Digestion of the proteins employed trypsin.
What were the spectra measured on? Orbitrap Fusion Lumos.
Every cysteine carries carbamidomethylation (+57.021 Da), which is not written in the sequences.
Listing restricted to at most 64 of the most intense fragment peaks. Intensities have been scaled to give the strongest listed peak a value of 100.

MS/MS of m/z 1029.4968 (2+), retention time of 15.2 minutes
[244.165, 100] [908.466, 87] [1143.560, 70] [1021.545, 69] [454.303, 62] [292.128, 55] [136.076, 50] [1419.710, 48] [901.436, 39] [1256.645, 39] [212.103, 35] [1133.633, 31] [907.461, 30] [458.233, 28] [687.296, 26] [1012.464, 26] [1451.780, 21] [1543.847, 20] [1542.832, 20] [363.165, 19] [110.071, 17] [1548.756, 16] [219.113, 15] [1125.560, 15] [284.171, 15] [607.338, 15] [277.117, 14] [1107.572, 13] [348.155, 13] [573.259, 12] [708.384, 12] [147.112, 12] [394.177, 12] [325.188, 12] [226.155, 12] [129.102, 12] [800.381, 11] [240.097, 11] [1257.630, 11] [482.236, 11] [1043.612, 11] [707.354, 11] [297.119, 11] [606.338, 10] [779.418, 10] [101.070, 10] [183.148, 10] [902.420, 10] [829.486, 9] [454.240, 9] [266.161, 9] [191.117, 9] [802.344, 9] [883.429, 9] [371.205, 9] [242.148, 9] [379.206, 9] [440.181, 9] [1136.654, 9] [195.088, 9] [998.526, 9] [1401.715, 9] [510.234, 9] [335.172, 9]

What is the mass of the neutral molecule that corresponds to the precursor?
2056.979 Da, which is the difference m/z − 1.00728 multiplied by 2.

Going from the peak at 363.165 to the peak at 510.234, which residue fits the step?
For a gap of 147.069, the match is phenylalanine (F), with residue mass 147.068.

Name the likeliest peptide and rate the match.
* AGYAFEYLIETLNDSSHK (99%)

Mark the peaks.
1143.560	y10+
292.128	b3+
136.076	imm(Y)
1419.710	y12+
901.436	y8+
1256.645	y11+
458.233	y4+
687.296	y6+
1012.464	y9-H2O+
363.165	b4+
110.071	imm(H)
1548.756	y13+
219.113	int(AF)
1125.560	y10-H2O+
284.171	y2+
277.117	int(FE)
348.155	int(AFE)
573.259	y5+
147.112	y1+
129.102	y1-H2O+
800.381	y7+
482.236	a5+
101.070	a2+
266.161	y2-H2O+
191.117	int(AF-CO)
802.344	b7+
883.429	y8-H2O+
371.205	y3+
440.181	int(FEY)
1401.715	y12-H2O+
510.234	b5+
335.172	a4+